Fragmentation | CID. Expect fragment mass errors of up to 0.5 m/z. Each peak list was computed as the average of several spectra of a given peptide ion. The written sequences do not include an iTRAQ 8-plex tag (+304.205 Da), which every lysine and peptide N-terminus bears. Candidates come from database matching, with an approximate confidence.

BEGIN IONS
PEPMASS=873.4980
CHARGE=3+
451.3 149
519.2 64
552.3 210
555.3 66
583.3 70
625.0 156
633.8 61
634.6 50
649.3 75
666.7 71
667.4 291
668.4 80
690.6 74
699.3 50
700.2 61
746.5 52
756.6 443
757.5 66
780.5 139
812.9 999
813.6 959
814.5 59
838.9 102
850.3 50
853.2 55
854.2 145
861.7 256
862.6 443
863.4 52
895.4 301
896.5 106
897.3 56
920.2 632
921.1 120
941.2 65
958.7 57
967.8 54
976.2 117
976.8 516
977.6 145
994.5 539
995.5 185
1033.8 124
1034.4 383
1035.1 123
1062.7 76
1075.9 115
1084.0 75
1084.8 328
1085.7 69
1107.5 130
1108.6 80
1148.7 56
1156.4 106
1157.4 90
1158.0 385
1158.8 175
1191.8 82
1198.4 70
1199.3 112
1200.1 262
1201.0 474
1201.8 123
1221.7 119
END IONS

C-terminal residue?
Residue: lysine (K).

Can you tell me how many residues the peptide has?
The peptide has 17 residues.

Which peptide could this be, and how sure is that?
HILQQLQTMNIVDLDTK 99%

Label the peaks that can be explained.
m/z 451.3: y1
m/z 552.3: y2
m/z 667.4: y3
m/z 780.5: y4
m/z 895.4: y5
m/z 994.5: y6
m/z 1107.5: y7
m/z 1221.7: y8
m/z 976.2: y14++
m/z 555.3: b2
m/z 519.2: b6++
m/z 583.3: b7++
m/z 633.8: b8++
m/z 699.3: b9++
m/z 756.6: b10++
m/z 812.9: b11++
m/z 862.6: b12++
m/z 920.2: b13++
m/z 976.8: b14++
m/z 1034.4: b15++
m/z 1084.8: b16++
m/z 649.3: y3-H2O
m/z 838.9: y12-H2O++
m/z 1148.7: b7-NH3
m/z 625.0: b8-H2O++
m/z 896.5: y5 isotope
m/z 995.5: y6 isotope
m/z 1108.6: y7 isotope

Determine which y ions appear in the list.
y1, y2, y3, y4, y5, y6, y7, y8 and y14.

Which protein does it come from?
Small ribosomal subunit protein eS19x (RPS19C, Q9FNP8), residues 103 to 119.

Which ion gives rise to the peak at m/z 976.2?
m/z 976.2 is due to y14++, that is, the last 14 residues (QQLQTMNIVDLDTK), charge 2+.